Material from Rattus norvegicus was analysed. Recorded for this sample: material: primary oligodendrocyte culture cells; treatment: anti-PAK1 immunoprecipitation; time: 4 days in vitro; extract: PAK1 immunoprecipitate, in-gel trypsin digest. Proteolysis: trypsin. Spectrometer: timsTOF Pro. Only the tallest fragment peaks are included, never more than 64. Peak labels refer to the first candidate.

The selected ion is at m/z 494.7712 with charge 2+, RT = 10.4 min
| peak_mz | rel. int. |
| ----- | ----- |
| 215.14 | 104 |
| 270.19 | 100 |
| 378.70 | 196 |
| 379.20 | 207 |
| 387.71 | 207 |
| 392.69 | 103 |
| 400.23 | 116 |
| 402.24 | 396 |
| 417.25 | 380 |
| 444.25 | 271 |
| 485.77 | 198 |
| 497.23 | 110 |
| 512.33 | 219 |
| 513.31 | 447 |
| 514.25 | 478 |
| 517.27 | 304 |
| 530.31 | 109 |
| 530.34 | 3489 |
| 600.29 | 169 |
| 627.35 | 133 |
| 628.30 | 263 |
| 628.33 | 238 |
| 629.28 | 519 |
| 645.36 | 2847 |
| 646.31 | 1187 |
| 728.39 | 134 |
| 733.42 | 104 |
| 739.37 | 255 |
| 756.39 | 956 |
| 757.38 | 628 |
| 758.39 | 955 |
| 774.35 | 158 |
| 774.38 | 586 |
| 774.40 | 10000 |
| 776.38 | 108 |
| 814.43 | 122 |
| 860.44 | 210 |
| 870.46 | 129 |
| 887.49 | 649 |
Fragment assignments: b2 (215.14); LR internal (270.19); y6-H2O++ (378.70); y6-NH3++ (379.20); y6++ (387.71); y3-NH3 (400.23); y3 (417.25); y7++ (444.25); parent-H2O++ (485.77); y4-H2O (512.33); y4-NH3 (513.31); EDLR internal (514.25); y4 (530.34); y5-H2O (627.35); y5-NH3 (628.33); y5 (645.36); b6 (728.39); y6-H2O (756.39); y6-NH3 (757.38); y6 (774.40); y7-NH3 (870.46); y7 (887.49)
Candidates, best first:
1. TIEDLRNK (0.99)
PTMs: none | Molecular formula: C41H73N13O15 | Calculated mass: 987.5349 Da | Bonds covered: 6 of 7 | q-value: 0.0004